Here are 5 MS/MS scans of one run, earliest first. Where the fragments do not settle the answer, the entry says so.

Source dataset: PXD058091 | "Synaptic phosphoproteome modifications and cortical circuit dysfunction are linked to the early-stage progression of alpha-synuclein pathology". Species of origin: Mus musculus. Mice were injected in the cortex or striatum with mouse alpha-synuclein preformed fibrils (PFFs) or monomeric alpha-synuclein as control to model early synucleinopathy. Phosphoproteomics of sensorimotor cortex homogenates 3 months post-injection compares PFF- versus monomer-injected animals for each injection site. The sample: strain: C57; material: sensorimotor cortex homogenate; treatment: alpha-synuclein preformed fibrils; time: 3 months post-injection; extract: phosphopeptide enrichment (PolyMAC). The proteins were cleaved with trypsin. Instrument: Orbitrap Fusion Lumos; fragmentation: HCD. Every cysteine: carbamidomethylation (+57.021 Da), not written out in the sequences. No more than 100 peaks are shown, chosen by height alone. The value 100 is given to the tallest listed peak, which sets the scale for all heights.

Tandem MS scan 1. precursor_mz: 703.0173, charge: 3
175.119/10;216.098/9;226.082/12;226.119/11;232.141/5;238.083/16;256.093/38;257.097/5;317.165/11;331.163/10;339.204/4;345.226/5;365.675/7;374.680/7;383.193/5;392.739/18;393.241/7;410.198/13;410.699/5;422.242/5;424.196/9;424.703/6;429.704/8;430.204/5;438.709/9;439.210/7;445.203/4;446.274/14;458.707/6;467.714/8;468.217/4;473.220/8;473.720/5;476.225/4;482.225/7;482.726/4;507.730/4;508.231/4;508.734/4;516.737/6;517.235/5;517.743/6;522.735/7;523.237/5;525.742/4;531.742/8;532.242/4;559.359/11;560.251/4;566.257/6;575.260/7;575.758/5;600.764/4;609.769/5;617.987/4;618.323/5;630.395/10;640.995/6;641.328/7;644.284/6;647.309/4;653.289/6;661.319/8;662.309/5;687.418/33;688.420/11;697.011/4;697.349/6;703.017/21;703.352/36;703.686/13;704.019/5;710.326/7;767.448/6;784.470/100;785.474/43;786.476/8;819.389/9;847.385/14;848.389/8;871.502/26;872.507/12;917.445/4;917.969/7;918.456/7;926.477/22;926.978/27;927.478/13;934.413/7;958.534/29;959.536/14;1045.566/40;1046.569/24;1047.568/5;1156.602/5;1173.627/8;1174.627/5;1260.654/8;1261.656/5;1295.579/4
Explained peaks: 175.12 -> y(1) | 232.14 -> y(2) | 345.23 -> y(3) | 446.27 -> y(4) | 559.36 -> y(5) | 630.40 -> y(6) | 687.42 -> y(7) | 784.47 -> y(8) | 392.74 -> y(8) 2+ | 871.50 -> y(9) | 958.53 -> y(10) | 1045.57 -> y(11) | 1173.63 -> y(12) | 1260.65 -> y(13) | 926.48 -> y(19) 2+ | 617.99 -> y(19) 3+ | 641.00 -> y(20) 3+ | 256.09 -> b(3) | 710.33 -> b(8) | 847.39 -> b(9) | 424.20 -> b(9) 2+ | 934.41 -> b(10) | 467.71 -> b(10) 2+ | 531.74 -> b(11) 2+ | 575.26 -> b(12) 2+ | 767.45 -> y(8)-NH3 | 1156.60 -> y(12)-NH3 | 917.97 -> y(19)-NH3 2+ | 238.08 -> b(3)-H2O | 458.71 -> b(10)-H2O 2+ | 522.74 -> b(11)-H2O 2+ | 566.26 -> b(12)-H2O 2+ | 609.77 -> b(13)-H2O 2+ | 653.29 -> b(14)-H2O 2+ | 819.39 -> a(9) | 697.01 -> precursor-H2O 3+ | 703.02 -> precursor 3+ | 216.10 -> SQ internal | 226.12 -> PGA internal | 339.20 -> PGAL internal | 257.10 -> b(3) isotope | 393.24 -> y(8) 2+ isotope | 468.22 -> b(10) 2+ isotope | 523.24 -> b(11)-H2O 2+ isotope | 532.24 -> b(11) 2+ isotope | 575.76 -> b(12) 2+ isotope | 618.32 -> y(19) 3+ isotope | 641.33 -> y(20) 3+ isotope | 688.42 -> y(7) isotope | 697.35 -> precursor-H2O 3+ isotope | 703.35 -> precursor 3+ isotope | 703.69 -> precursor 3+ 2nd isotope | 704.02 -> precursor 3+ 3rd isotope | 785.47 -> y(8) isotope | 786.48 -> y(8) 2nd isotope | 848.39 -> b(9) isotope | 872.51 -> y(9) isotope | 926.98 -> y(19) 2+ isotope | 927.48 -> y(19) 2+ 2nd isotope | 959.54 -> y(10) isotope | 1046.57 -> y(11) isotope | 1047.57 -> y(11) 2nd isotope | 1174.63 -> y(12) isotope | 1261.66 -> y(13) isotope
Proposed sequence: DAS(-18.01)PGRGSHSQSSSPGALTLGR, favoured, 65%; or D(-18.01)ASPGRGSHSQSSSPGALTLGR, outside chance, 25%
Too few site-determining ions to place the modification firmly.
Source protein: Synapsin-1 (Syn1, O88935)

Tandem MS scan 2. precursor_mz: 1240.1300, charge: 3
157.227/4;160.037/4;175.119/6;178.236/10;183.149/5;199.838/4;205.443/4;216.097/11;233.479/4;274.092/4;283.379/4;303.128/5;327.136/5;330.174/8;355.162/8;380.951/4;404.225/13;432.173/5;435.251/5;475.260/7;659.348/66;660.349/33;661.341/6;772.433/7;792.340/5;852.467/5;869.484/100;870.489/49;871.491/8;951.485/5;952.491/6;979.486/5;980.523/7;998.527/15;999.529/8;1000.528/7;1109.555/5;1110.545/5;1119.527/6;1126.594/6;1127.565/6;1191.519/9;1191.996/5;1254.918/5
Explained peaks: 175.12 -> y(1) | 404.23 -> y(4) | 475.26 -> y(5) | 659.35 -> y(7) | 330.17 -> y(7) 2+ | 772.43 -> y(8) | 869.48 -> y(9) | 435.25 -> y(9) 2+ | 998.53 -> y(10) | 1126.59 -> y(11) | 216.10 -> b(2) | 303.13 -> b(3) | 432.17 -> b(4) | 852.47 -> y(9)-NH3 | 980.52 -> y(10)-H2O | 1109.56 -> y(11)-NH3 | 355.16 -> QEP internal | 660.35 -> y(7) isotope | 870.49 -> y(9) isotope | 871.49 -> y(9) 2nd isotope | 999.53 -> y(10) isotope | 1000.53 -> y(10) 2nd isotope
Proposed sequence: SQSELDDQHDY(+79.97)DS(+79.97)VAS(+79.97)DEDTDQEPLPSAGATR, outside chance, 25%; or SQSELDDQHDYDS(+79.97)VAS(+79.97)DEDT(+79.97)DQEPLPSAGATR, outside chance, 20%; or SQSELDDQHDY(+79.97)DS(+79.97)VASDEDT(+79.97)DQEPLPSAGATR, outside chance, 10%; or SQSELDDQHDY(+79.97)DSVAS(+79.97)DEDT(+79.97)DQEPLPSAGATR, outside chance, 10%; or none of these, outside chance, 35%
Too few site-determining ions to place the modification firmly.

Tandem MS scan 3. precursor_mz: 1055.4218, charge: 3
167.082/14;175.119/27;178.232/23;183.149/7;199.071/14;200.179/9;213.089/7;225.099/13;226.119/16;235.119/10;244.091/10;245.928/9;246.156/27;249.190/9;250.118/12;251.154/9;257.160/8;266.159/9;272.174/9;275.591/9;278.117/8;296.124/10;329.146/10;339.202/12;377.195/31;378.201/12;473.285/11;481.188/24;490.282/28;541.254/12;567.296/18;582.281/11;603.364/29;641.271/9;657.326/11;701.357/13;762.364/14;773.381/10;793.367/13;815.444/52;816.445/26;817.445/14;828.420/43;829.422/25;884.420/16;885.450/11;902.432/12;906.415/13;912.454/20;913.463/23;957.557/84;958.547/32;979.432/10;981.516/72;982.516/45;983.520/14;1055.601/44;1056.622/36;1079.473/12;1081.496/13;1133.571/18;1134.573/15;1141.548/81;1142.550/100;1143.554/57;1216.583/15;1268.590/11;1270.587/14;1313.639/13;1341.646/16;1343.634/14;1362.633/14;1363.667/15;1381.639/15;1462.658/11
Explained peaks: 175.12 -> y(1) | 246.16 -> y(2) | 377.20 -> y(3) | 490.28 -> y(4) | 603.36 -> y(5) | 815.44 -> y(7) | 481.19 -> b(4) | 762.36 -> b(7) | 906.42 -> b(9) | 701.36 -> y(6)-NH3 | 981.52 -> y(9)-H3PO4 | 1341.65 -> y(13)-H3PO4 | 329.15 -> VGGD internal | 339.20 -> PLAG internal | 378.20 -> y(3) isotope | 816.45 -> y(7) isotope | 817.45 -> y(7) 2nd isotope | 982.52 -> y(9)-H3PO4 isotope | 983.52 -> y(9)-H3PO4 2nd isotope
Proposed sequence: DMPHPLAGSS(+79.97)S(+79.97)EEAVGGDSTPS(+79.97)PDLLMAR, outside chance, 25%; or DMPHPLAGSS(+79.97)SEEAVGGDST(+79.97)PS(+79.97)PDLLMAR, outside chance, 15%; or DMPHPLAGSSS(+79.97)EEAVGGDST(+79.97)PS(+79.97)PDLLMAR, outside chance, 15%; or DMPHPLAGSSSEEAVGGDS(+79.97)T(+79.97)PS(+79.97)PDLLMAR, outside chance, 10%; or none of these, outside chance, 35%
Too few site-determining ions to place the modification firmly.

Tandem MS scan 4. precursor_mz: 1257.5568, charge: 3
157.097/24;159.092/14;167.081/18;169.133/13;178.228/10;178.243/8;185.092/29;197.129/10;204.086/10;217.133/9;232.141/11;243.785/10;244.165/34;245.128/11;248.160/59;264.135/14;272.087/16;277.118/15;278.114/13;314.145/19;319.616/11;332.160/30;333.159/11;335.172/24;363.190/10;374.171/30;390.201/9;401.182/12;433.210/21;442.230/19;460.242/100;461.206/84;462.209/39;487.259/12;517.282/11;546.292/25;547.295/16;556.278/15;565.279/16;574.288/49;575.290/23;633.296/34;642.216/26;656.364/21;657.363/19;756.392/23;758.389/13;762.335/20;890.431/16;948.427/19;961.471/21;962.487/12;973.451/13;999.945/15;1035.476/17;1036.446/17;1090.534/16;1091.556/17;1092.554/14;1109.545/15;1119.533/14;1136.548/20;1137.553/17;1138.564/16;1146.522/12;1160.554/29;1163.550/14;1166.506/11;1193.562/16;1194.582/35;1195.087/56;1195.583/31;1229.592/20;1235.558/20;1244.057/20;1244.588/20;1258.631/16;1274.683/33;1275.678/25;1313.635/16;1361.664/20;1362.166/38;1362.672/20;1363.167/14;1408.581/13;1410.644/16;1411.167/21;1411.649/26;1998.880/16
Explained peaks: 248.16 -> y(2) | 363.19 -> y(3) | 460.24 -> y(4) | 656.36 -> y(6) | 1410.64 -> y(26) 2+ | 185.09 -> b(2) | 332.16 -> b(3) | 461.21 -> b(4) | 574.29 -> b(5) | 1119.53 -> b(10) | 442.23 -> y(4)-H2O | 1136.55 -> y(11)-H3PO4 | 167.08 -> b(2)-H2O | 314.15 -> b(3)-H2O | 556.28 -> b(5)-H2O | 756.39 -> b(7)-H3PO4 | 157.10 -> a(2) | 433.21 -> a(4) | 546.29 -> a(5) | 374.17 -> PFE internal | 390.20 -> FEI internal | 487.26 -> PFEI internal | 462.21 -> b(4) isotope | 547.30 -> a(5) isotope | 575.29 -> b(5) isotope | 1137.55 -> y(11)-H3PO4 isotope | 1138.56 -> y(11)-H3PO4 2nd isotope
Proposed sequence: SPFEIIS(+79.97)PPAS(+79.97)PPEMTGQRVPSAPGQES(+79.97)PVPDTK, uncertain, 50%; or SPFEIIS(+79.97)PPASPPEMTGQRVPS(+79.97)APGQES(+79.97)PVPDTK, outside chance, 20%; or SPFEIISPPAS(+79.97)PPEMTGQRVPS(+79.97)APGQES(+79.97)PVPDTK, outside chance, 5%; or SPFEIIS(+79.97)PPASPPEMT(+79.97)GQRVPSAPGQES(+79.97)PVPDTK, outside chance, 5%; or none of these, outside chance, 20%
Too few site-determining ions to place the modification firmly.

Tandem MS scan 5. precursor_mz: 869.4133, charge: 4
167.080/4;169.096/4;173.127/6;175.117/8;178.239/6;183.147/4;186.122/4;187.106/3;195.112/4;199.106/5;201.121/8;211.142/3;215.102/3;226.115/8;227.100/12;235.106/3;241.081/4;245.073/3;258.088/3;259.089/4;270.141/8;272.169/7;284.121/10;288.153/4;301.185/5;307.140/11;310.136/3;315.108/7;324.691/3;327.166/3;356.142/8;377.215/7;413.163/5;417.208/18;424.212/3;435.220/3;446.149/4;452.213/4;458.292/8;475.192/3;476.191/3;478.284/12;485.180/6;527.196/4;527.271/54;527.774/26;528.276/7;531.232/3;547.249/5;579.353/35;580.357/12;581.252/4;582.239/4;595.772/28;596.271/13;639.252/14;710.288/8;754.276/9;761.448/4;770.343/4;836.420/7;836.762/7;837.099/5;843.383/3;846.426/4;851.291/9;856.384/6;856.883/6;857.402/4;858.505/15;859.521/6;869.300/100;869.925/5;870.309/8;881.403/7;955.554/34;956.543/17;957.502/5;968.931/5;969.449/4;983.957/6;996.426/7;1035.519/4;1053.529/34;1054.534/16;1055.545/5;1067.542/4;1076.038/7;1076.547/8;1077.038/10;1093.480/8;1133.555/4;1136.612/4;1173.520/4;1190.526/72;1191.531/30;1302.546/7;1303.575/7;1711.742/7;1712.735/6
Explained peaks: 175.12 -> y(1) | 272.17 -> y(2) | 579.35 -> y(5) | 1053.53 -> y(9) | 527.27 -> y(9) 2+ | 315.11 -> b(3) | 446.15 -> b(4) | 1302.55 -> b(11) | 1711.74 -> b(16) | 856.38 -> b(16) 2+ | 968.93 -> b(19) 2+ | 324.69 -> y(6)-H3PO4 2+ | 761.45 -> y(7)-H3PO4 | 858.51 -> y(8)-H3PO4 | 955.55 -> y(9)-H3PO4 | 1035.52 -> y(9)-H2O | 478.28 -> y(9)-H3PO4 2+ | 226.12 -> GPA internal | 284.12 -> GPE internal | 356.14 -> PEE internal | 413.16 -> GPEE internal | 475.19 -> PPLS(+79.97) internal | 485.18 -> PEEE internal | 581.25 -> PAGPEE internal | 527.77 -> y(9) 2+ isotope | 528.28 -> y(9) 2+ 2nd isotope | 580.36 -> y(5) isotope | 856.88 -> b(16) 2+ isotope | 1054.53 -> y(9) isotope | 1055.55 -> y(9) 2nd isotope | 1712.74 -> b(16) isotope
Proposed sequence: GPCMLCFIVHSPSGPAPAGPEEEPPLS(+79.97)PPLPR picked at isotope +1, probable, 90%
Elemental formula: C151H234N39O47PS3
Share of listed intensity explained: 37%
Backbone bonds with an ion: 9 of 31
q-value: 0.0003
Source protein: RIKEN cDNA B630019K06 gene (B630019K06Rik, Q7TNS5)